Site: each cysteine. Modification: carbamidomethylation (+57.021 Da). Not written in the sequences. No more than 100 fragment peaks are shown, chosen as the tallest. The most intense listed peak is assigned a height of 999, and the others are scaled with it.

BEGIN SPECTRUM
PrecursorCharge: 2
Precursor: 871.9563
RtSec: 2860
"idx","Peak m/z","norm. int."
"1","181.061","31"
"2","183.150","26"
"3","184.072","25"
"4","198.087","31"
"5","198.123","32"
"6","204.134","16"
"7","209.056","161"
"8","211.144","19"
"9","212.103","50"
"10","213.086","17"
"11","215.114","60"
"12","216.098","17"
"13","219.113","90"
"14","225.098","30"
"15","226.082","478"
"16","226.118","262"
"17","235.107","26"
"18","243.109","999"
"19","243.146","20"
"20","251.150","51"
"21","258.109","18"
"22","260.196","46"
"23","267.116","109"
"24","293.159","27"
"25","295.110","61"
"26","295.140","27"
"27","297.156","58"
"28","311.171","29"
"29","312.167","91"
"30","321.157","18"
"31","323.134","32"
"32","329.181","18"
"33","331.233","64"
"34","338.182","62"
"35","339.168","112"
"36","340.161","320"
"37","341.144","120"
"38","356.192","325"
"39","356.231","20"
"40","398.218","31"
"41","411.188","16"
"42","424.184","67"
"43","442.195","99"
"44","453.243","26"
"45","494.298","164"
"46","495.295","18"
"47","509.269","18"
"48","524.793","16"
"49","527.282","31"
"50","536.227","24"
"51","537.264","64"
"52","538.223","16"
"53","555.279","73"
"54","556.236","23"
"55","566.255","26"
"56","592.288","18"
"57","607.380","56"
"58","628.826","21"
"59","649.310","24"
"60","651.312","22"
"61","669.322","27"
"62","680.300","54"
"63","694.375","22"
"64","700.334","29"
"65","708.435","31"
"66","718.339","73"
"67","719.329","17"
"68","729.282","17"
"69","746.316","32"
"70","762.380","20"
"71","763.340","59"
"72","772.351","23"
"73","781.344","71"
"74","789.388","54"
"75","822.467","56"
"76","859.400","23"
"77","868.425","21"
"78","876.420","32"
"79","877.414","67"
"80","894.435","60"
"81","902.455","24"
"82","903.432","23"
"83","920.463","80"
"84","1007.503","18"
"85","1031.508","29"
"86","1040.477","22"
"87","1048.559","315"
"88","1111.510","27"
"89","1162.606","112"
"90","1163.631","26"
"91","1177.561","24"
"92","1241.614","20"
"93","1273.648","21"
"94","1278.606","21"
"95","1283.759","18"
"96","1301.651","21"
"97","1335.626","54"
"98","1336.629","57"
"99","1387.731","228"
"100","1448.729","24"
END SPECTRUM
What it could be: {"NQLPQNPENTIYAIK": "99%"}
Modifications: none | Chemical formula: C77H123N21O25 | Calculated monoisotopic mass: 1741.8999 Da | Bonds covered: 11 of 14 | Protein match: Glucose-regulated protein 78 (LMXM_28_1200, E9AZT9) | Location: 88-102 | Neutral mass: 1741.898 Da
Matched peaks: 260.196 y2; 331.233 y3; 494.298 y4; 607.380 y5; 708.435 y6; 822.467 y7; 1048.559 y9; 524.793 y9^2+; 1162.606 y10; 1387.731 y12; 694.375 y12^2+; 243.109 b2; 356.192 b3; 453.243 b4; 1273.648 y11-NH3; 225.098 b2-H2O; 226.082 b2-NH3; 338.182 b3-H2O; 339.168 b3-NH3; 903.432 b8-H2O; 215.114 a2; 183.150 int(LP-CO); 198.087 int(NT-H2O); 198.123 int(PQ-CO); 211.144 int(LP); 212.103 int(NP); 216.098 int(NT); 226.118 int(PQ); 235.107 int(YA); 311.171 int(NTI-H2O); 323.134 int(NPE-H2O); 329.181 int(NTI); 340.161 int(PQN); 341.144 int(NPE); 442.195 int(PENT); 555.279 int(PENTI); 566.255 int(PQNPE); 680.300 int(PQNPEN); 718.339 int(PENTIY)

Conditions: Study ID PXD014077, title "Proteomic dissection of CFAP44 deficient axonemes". Biological source: Leishmania mexicana MHOM/GT/2001/U1103. Sample details: strain: MHOM/GT/2001/U1103 Cas9 T7; material: flagellar skeletons (axonemes) of promastigotes; genotype: parental (Cas9 T7); extract: detergent- and salt-insoluble flagellar skeleton fraction. Digestion enzyme: trypsin. The instrument in this experiment was Q Exactive; ions were fragmented by HCD.